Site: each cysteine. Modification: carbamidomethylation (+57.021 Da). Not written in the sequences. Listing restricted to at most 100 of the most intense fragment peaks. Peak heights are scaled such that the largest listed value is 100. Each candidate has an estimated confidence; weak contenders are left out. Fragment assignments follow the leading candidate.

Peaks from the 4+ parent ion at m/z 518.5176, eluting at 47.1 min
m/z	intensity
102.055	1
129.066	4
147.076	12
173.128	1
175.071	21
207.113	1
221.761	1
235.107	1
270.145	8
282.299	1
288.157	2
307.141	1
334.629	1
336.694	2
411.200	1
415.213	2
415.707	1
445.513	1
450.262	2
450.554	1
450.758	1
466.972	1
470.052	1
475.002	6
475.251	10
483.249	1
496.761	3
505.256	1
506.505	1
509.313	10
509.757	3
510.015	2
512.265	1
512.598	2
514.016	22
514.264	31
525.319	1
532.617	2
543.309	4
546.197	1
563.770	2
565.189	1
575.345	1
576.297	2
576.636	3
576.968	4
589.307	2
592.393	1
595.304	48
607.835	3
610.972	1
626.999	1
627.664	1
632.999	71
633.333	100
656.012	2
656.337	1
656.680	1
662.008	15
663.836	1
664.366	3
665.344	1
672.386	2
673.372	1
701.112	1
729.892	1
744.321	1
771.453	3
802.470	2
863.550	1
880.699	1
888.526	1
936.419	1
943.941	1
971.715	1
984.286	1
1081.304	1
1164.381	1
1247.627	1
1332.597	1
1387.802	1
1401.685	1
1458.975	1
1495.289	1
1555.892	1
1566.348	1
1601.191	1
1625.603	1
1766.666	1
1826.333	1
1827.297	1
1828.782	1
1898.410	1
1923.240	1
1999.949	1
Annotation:
525.319,y5
672.386,y6 +F
336.694,y6 2+
771.453,y7 +V
450.262,y8 2+ +Q
543.309,y10 2+ +SV
607.835,y11 2+ +E
664.366,y12 2+ +L
729.892,y13 2+ +M
532.617,y14 3+ +H
576.297,y15 3+ +M
595.304,y16 3+ +G
632.999,y17 3+ +L
475.002,y17 4+
662.008,y18 3+ +S
496.761,y18 4+
175.071,b2 +SS
288.157,b3 +L
307.141,b6 2+ +GMH
744.321,b7 +M
270.145,b3-H2O
147.076,a2
514.016,prec-H2O 4+
514.264,prec-NH3 4+
512.265,int(QVFH)
102.055,immonium E
475.251,y17 4+ isotope
576.636,y15 3+ isotope
576.968,y15 3+ 2nd isotope
633.333,y17 3+ isotope
Sequence: SSLGMHMLESVQVFHALGK
Confidence: 0.99
PTMs: none
Molecular formula: C91H147N25O26S2
Share of listed intensity explained: 81%
Measured neutral mass: 2070.041 Da
Stretches of unproven order: S10-V11, H15-K19

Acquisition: Sample conditions: run type: standard. Frag. method: HCD. The peptides are synthetic standards.